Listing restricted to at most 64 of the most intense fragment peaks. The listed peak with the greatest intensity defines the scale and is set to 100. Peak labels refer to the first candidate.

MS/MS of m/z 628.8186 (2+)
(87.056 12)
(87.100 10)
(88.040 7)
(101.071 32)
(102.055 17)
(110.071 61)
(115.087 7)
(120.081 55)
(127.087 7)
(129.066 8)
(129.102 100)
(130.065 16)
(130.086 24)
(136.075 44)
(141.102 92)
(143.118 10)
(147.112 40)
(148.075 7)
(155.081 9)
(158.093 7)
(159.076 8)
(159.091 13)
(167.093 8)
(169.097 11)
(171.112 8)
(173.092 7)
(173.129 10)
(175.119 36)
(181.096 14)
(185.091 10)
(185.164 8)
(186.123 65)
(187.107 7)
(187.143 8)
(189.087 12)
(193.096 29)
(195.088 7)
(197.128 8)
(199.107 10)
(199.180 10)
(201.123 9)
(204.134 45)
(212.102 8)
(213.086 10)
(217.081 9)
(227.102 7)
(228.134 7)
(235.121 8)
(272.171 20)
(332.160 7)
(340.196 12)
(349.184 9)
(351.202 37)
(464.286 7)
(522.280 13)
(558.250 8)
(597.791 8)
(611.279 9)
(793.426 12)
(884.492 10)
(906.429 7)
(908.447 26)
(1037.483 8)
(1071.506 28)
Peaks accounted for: {"y1+ +K": 147.112, "y2+ +G": 204.134, "y3+ +F": 351.202, "y4+ +I": 464.286, "y9+": 908.447, "y10+ +Y": 1071.506, "b1+ +(cam)-K": 186.123, "b2+ +Y": 349.184, "b8+": 906.429, "y1-H2O+": 129.102, "y1-NH3+": 130.086, "y2-NH3+": 187.107, "b2-NH3+": 332.160, "N immonium": 87.056, "D immonium": 88.040, "F immonium": 120.081, "Y immonium": 136.075}
Likeliest peptide: (cam)-KYDGTGNIFGK 75%; K(cam)YDGTGNIFGK 10%
Localization is not certain.
Protein: Uncharacterized protein (PTTT1_LOCUS38494, A0A8J9X6N9) | Measured neutral mass: 1255.623 Da

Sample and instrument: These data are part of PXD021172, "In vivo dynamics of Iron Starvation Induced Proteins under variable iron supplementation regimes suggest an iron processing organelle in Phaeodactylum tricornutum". The material is from Phaeodactylum tricornutum. Recorded for this sample: material: cells. The proteins were cleaved with trypsin. Spectra were acquired on Q Exactive Plus.